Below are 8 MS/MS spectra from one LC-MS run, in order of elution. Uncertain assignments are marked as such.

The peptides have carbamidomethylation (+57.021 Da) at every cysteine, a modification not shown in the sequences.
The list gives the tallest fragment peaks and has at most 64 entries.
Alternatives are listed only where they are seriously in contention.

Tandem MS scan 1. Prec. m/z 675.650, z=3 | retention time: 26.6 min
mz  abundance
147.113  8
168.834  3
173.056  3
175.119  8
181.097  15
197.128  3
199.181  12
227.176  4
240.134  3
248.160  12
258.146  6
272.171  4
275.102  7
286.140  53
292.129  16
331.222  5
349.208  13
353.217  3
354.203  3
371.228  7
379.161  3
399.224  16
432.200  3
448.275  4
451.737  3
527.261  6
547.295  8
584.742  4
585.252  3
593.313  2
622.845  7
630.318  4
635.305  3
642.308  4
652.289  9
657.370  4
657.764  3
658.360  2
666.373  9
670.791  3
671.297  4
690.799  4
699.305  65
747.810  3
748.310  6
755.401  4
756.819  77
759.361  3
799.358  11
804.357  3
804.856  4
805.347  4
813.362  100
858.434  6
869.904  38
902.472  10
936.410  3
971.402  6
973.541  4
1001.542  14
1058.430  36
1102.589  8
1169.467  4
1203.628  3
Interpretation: GDIIIDGGNSEYQDSERR as its M+1 isotope (confident)
Cleavages seen: 9 of 17 | Protein match: 6-phosphogluconate dehydrogenase, decarboxylating (PSYICH_LOCUS13550, A0A9P0D8A9) | Protein's organism: Psylliodes chrysocephalus
Fragment assignments: 173.056 b2, 175.119 y1, 199.181 internal-II-CO, 227.176 internal-II, 258.146 a3, 286.140 b3, 292.129 internal-YQ, 331.222 y2, 371.228 a4, 399.224 b4, 547.295 y4, 670.791 y11++, 671.297 y11++ 13C, 690.799 y12-NH3++, 699.305 y12++, 747.810 y13-H2O++, 748.310 y13-NH3++, 756.819 y13++, 804.357 y14-H2O++, 804.856 y14-NH3++, 813.362 y14++, 869.904 y15++, 936.410 y7-NH3

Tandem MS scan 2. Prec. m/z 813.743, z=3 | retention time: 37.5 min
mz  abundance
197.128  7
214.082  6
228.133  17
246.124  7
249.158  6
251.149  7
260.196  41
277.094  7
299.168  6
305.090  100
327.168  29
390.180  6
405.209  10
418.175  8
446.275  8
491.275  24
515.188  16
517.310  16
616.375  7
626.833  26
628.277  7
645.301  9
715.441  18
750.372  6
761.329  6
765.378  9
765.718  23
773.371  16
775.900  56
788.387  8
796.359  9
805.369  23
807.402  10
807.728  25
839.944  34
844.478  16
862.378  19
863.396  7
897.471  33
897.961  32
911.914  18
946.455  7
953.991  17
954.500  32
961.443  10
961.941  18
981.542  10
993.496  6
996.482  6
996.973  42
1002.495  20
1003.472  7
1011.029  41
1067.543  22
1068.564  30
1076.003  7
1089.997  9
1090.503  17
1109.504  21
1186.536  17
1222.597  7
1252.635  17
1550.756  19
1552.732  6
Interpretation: SGCINLDKPSNPSSHEVVAWIK as its M+1 isotope (confident)
Cleavages seen: 15 of 21 | Protein match: Uncharacterized protein (PSYICH_LOCUS3614, A0A9P0CPY9) | Protein's organism: Psylliodes chrysocephalus
Fragment assignments: 228.133 internal-IN, 260.196 y2, 277.094 a3, 305.090 b3, 390.180 a4, 418.175 b4, 446.275 y3, 491.275 y8++, 515.188 b5-NH3, 517.310 y4, 616.375 y5, 626.833 y11++, 628.277 b6-NH3, 645.301 b6, 715.441 y6, 775.900 y14++, 807.402 precursor-H2O+++, 807.728 precursor-NH3+++, 839.944 y15++, 844.478 y7, 862.378 b16++, 897.471 y16++, 911.914 b17++, 953.991 y17++, 954.500 y17++ 13C, 961.443 b18++, 961.941 b18++ 13C, 981.542 y8, 996.973 b19++, 1002.495 y18-NH3++, 1011.029 y18++, 1067.543 y19++, 1068.564 y9, 1089.997 b20++, 1090.503 b20++ 13C, 1186.536 b11, 1252.635 y11, 1550.756 y14

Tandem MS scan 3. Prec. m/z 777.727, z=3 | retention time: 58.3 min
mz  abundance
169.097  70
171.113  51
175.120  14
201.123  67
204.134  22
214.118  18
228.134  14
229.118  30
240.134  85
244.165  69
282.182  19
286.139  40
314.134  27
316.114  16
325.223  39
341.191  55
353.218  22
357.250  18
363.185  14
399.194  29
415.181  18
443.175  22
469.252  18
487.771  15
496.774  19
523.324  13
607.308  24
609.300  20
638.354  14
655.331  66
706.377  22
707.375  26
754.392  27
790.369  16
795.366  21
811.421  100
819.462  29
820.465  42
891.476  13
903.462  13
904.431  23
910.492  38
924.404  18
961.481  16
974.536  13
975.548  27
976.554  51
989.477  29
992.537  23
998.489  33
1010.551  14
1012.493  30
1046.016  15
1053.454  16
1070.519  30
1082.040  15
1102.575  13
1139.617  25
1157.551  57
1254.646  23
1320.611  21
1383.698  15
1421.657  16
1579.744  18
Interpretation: APAIGIDLGTTYSCVGVWQHGK as its M+1 isotope (confident)
Cleavages seen: 17 of 21
Fragment assignments: 169.097 b2, 171.113 internal-IG, 201.123 internal-ID-CO, 204.134 y2, 229.118 internal-ID, 240.134 b3, 282.182 internal-PAI, 286.139 internal-GID, 325.223 a4, 341.191 y3, 353.218 b4, 469.252 y4, 523.324 b6, 638.354 b7, 655.331 y5, 754.392 y6, 790.369 y14++, 811.421 y7, 904.431 y16++, 910.492 y8, 989.477 y18++, 992.537 b11-H2O, 1010.551 b11, 1046.016 y19++, 1070.519 y9, 1157.551 y10, 1320.611 y11, 1421.657 y12, 1579.744 y14

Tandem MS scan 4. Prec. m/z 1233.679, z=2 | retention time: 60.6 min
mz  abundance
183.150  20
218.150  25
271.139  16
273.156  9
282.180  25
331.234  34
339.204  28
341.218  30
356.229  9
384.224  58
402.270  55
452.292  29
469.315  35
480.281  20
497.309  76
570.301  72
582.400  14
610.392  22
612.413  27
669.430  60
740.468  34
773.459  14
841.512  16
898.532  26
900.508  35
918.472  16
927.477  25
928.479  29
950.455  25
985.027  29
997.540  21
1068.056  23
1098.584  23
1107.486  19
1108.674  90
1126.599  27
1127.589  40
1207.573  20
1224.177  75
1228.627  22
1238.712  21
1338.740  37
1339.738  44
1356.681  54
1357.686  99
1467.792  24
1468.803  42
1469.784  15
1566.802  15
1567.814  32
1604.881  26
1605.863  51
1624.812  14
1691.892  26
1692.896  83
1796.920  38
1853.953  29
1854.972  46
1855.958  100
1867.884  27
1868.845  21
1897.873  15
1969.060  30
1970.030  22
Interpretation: LGVNIIYSHETEPLGTAGPIALAK as its M+2 isotope (confident)
Cleavages seen: 16 of 23 | Protein match: mannose-1-phosphate guanylyltransferase (PSYICH_LOCUS4686, A0A9P0CJG0) | Protein's organism: Psylliodes chrysocephalus
Fragment assignments: 218.150 y2, 271.139 internal-GVN, 282.180 internal-PIA, 331.234 y3, 339.204 internal-AGPI, 341.218 internal-NII, 356.229 a4, 384.224 b4, 402.270 y4, 469.315 a5, 480.281 b5-NH3, 497.309 b5, 582.400 a6, 610.392 b6, 612.413 y6, 669.430 y7, 740.468 y8, 773.459 b7, 841.512 y9, 898.532 y10, 918.472 b18-NH3++, 997.540 b9, 1108.674 y12, 1126.599 b10, 1224.177 precursor-NH3++, 1356.681 b12, 1357.686 b12 13C, 1467.792 y15, 1468.803 y15 13C, 1566.802 b14, 1567.814 b14 13C, 1604.881 y16, 1691.892 y17, 1692.896 y17 13C, 1854.972 y18

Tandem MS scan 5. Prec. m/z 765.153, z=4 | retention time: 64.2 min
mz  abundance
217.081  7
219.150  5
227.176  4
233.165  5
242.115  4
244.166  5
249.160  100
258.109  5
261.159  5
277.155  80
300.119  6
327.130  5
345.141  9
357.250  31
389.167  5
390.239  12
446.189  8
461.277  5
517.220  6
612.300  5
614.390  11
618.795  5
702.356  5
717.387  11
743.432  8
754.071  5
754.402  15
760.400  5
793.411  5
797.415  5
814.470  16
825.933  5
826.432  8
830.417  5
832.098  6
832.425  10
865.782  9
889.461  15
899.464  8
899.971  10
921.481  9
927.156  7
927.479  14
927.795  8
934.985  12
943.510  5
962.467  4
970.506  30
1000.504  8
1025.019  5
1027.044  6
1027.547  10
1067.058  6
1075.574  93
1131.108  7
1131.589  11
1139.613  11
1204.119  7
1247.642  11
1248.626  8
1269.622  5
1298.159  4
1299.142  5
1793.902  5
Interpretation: YLIATSEQPIAAFHRDEWIAEGSLPIK as its M+2 isotope (confident)
Cleavages seen: 16 of 26 | Protein match: serine--tRNA ligase (PSYICH_LOCUS1604, A0A9P0CKZ0) | Protein's organism: Psylliodes chrysocephalus
Fragment assignments: 217.081 internal-SE, 227.176 internal-LI, 249.160 a2, 258.109 internal-EQ, 277.155 b2, 327.130 internal-SEQ-H2O, 345.141 internal-SEQ, 357.250 y3, 389.167 internal-ATSE, 390.239 b3, 446.189 internal-TSEQ, 461.277 b4, 614.390 y6, 717.387 y19+++, 743.432 y7, 760.400 precursor-NH3++++, 814.470 y8, 825.933 y14++, 826.432 y14++ 13C, 832.098 y22+++, 832.425 y22+++ 13C, 865.782 y23+++, 889.461 y24+++, 899.464 y15++, 899.971 y15++ 13C, 927.156 y25+++, 934.985 y16++, 970.506 y17++, 1027.044 y18++, 1027.547 y18++ 13C, 1067.058 y19-NH3++, 1075.574 y19++, 1139.613 y20++, 1204.119 y21++, 1247.642 y22++, 1298.159 y23++

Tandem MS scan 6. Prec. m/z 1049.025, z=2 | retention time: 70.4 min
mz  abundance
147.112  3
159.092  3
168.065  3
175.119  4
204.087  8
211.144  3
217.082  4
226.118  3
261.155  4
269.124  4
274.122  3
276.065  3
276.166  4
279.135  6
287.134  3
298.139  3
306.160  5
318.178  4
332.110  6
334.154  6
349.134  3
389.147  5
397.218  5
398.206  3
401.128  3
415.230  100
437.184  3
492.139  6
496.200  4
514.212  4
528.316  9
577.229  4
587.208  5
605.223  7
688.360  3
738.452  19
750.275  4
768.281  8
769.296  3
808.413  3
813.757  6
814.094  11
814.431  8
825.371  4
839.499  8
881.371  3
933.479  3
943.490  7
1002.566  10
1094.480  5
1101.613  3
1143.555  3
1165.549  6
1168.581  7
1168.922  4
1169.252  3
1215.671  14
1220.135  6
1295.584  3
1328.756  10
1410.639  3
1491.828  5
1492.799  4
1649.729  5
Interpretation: SEDCLYINVYTPIIPGNK as its M+1 isotope (confident)
Cleavages seen: 14 of 17 | Protein match: Carboxylic ester hydrolase (PSYICH_LOCUS13985, A0A9P0D7C6) | Protein's organism: Psylliodes chrysocephalus
Fragment assignments: 147.112 y1, 211.144 internal-PI, 217.082 b2, 261.155 y2, 269.124 internal-PGN, 274.122 internal-CL, 276.065 internal-DC, 318.178 y3, 332.110 b3, 389.147 internal-DCL, 397.218 y4-H2O, 398.206 y4-NH3, 415.230 y4, 437.184 internal-CLY, 492.139 b4, 528.316 y5, 577.229 a5, 587.208 b5-H2O, 605.223 b5, 738.452 y7, 750.275 b6-H2O, 768.281 b6, 839.499 y8, 881.371 b7, 1002.566 y9, 1094.480 b9, 1215.671 y11, 1328.756 y12, 1491.828 y13

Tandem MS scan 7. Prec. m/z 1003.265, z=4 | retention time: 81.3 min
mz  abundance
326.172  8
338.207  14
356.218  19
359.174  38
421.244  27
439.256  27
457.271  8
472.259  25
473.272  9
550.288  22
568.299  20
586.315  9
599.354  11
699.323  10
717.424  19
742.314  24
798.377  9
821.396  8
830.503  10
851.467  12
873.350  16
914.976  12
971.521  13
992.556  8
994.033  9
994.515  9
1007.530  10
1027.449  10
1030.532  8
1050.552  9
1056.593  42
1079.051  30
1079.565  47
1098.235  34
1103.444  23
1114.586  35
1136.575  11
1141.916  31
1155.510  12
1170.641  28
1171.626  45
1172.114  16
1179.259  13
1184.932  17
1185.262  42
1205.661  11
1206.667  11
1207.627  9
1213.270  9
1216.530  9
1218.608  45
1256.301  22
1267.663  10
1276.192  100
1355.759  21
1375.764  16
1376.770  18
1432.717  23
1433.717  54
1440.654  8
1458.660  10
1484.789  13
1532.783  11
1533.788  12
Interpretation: ELLTEMGFDGDHIPIIAGSALCALEGKNPEIGSEAILK as its M+1 isotope (probable)
Cleavages seen: 17 of 37 | Protein match: Elongation factor Tu (PSYICH_LOCUS1584, A0A9P0G7E2) | Protein's organism: Psylliodes chrysocephalus
Fragment assignments: 338.207 b3-H2O, 356.218 b3, 439.256 b4-H2O, 457.271 b4, 568.299 b5-H2O, 586.315 b5, 717.424 y7, 830.503 y8, 914.976 y17++, 971.521 y18++, 1050.552 y20++, 1056.593 y10, 1079.051 y21++, 1098.235 y32+++, 1114.586 y22++, 1141.916 y33+++, 1170.641 y11, 1184.932 y34+++, 1185.262 y34+++ 13C, 1218.608 y35+++, 1256.301 y36+++, 1267.663 y25-NH3++, 1276.192 y25++, 1355.759 y13, 1440.654 b13-H2O, 1458.660 b13, 1484.789 y14

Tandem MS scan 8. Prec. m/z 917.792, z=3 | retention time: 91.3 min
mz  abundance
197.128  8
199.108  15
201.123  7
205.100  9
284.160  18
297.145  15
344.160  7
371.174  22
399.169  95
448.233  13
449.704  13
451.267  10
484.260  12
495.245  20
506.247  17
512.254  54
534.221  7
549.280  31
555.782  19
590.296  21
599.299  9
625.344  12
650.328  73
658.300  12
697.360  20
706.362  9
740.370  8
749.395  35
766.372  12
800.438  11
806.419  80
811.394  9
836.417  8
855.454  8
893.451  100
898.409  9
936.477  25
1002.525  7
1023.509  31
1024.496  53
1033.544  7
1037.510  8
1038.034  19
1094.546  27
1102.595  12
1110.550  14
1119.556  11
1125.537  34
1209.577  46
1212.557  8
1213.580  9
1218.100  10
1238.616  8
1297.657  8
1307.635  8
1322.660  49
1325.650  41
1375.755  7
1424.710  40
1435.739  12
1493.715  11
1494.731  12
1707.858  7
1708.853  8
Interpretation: LTTPTYGDLNHLVSLTMSGVTTCLR as its M+1 isotope (possible); else LTTPTYGDLN[+0.9840]HLVSLTMSGVTTCLR (unlikely)
Fragment assignments for the first candidate: 197.128 b2-H2O, 199.108 internal-TP, 201.123 internal-SL, 448.233 y3, 534.221 internal-PTYGD, 549.280 y4, 650.328 y5, 749.395 y6, 806.419 y7, 893.451 y8, 1024.496 y9, 1037.510 y19++, 1110.550 y20-NH3++, 1125.537 y10, 1209.577 y22-NH3++, 1213.580 b11, 1218.100 y22++, 1238.616 y11, 1307.635 y12-H2O, 1325.650 y12, 1424.710 y13

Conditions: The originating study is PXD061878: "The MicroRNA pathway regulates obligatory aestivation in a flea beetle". The sample originates from Psylliodes chrysocephalus. The sample: material: whole body, adult females (pool of 4). Enzyme used for proteolysis: trypsin. The instrument in this experiment was Q Exactive; ions were fragmented by HCD.